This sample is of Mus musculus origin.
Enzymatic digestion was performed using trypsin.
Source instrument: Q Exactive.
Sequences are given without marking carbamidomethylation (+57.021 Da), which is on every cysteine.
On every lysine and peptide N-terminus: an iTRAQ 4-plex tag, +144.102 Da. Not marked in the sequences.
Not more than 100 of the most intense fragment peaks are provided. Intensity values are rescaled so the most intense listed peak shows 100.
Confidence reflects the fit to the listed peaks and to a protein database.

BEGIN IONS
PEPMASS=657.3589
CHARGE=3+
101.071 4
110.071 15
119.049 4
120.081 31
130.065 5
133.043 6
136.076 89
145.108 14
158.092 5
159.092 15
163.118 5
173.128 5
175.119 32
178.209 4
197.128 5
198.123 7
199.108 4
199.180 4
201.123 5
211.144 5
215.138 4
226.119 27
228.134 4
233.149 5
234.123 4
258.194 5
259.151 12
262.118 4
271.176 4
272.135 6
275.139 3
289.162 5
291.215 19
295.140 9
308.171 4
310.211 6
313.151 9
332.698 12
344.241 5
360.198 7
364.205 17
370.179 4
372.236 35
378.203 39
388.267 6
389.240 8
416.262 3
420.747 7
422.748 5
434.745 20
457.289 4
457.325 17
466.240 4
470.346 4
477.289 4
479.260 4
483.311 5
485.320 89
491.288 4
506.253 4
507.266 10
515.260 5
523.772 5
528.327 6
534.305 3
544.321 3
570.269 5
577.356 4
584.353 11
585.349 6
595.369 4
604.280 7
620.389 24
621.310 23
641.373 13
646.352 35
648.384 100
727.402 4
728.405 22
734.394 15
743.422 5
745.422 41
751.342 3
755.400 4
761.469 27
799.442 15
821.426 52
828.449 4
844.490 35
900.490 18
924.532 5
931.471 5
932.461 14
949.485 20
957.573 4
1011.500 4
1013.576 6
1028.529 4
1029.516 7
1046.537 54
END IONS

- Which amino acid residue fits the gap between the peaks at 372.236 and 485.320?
  Spacing 113.084 -> leucine or isoleucine (L/I), residue mass 113.084.

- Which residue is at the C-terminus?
  Arginine, R.

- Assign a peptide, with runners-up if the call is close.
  {"NLLYIYPQSLNFANR": "99%"}

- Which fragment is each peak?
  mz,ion
648.384,b(4)
485.320,b(3)
136.076,imm. Y
1046.537,y(9)
821.426,y(7)
372.236,b(2)
175.119,y(1)
120.081,imm. F
761.469,b(5)
226.119,int. PQ
620.389,a(4)
621.310,y(5)
949.485,y(8)
457.325,a(3)
734.394,y(6)
145.108,intact tag
932.461,y(8)-NH3
259.151,b(1)
507.266,y(4)
313.151,int. PQS
295.140,int. PQS-H2O
198.123,int. PQ-CO
360.198,y(3)
1029.516,y(9)-NH3
604.280,y(5)-NH3
272.135,y(2)-NH3
344.241,a(2)
201.123,int. SL
289.162,y(2)
158.092,y(1)-NH3
173.128,int. SL-CO
515.260,y(9)-NH3++
931.471,y(8)-H2O
924.532,b(6)
523.772,y(9)++
101.071,imm. Q
228.134,int. LN
234.123,int. NF-CO
466.240,y(8)-H2O++
1028.529,y(9)-H2O
262.118,int. NF

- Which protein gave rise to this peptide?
  Dedicator of cytokinesis protein 7 (Dock7, Q8R1A4), residues 562 to 576.

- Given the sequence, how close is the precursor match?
  The calculated m/z equals 657.3587; accordingly, the error equals +0.3 ppm.

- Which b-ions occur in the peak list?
  b1, b2, b3, b4, b5 and b6.